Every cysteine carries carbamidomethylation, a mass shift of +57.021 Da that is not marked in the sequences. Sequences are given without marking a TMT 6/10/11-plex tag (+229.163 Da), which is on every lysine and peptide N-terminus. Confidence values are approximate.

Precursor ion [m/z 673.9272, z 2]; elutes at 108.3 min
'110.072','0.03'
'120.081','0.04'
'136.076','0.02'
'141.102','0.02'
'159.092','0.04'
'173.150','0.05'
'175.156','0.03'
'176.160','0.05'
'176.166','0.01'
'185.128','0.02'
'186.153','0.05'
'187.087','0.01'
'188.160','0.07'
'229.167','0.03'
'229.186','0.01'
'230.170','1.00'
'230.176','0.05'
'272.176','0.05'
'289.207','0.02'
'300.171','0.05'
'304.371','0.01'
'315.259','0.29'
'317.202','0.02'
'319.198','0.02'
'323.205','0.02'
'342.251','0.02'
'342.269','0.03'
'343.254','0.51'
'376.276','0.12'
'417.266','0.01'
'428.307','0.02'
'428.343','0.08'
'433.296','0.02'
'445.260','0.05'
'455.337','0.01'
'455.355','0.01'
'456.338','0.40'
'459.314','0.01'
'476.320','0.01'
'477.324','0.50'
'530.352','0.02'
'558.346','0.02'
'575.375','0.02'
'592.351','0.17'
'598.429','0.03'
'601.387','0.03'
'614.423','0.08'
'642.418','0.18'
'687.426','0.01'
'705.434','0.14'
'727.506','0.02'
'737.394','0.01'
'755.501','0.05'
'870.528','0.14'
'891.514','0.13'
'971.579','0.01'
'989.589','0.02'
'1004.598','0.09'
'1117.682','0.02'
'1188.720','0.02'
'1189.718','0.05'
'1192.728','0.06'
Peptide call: LLWIDTK
Estimated confidence: 99%
Chemical formula: C59[13C]8H109N11[15N]2O15; Monoisotopic mass: 1345.8375 Da; Error: +1.7 ppm; Species: Homo sapiens
Peak annotations:
376.276 → y1
477.324 → y2
592.351 → y3
705.434 → y4
891.514 → y5
1004.598 → y6
343.254 → b1
456.338 → b2
642.418 → b3
755.501 → b4
870.528 → b5
971.579 → b6
459.314 → y2-18
687.426 → y4-18
315.259 → a1
428.343 → a2
614.423 → a3
727.506 → a4
272.176 → internal LW-28
300.171 → internal LW
159.092 → imm. W
230.170 → intact tag

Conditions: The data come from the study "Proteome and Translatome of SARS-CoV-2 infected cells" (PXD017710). The sample originates from Homo sapiens. Proteins were cut into peptides with trypsin. Instrument = Q Exactive HF; fragmentation = HCD.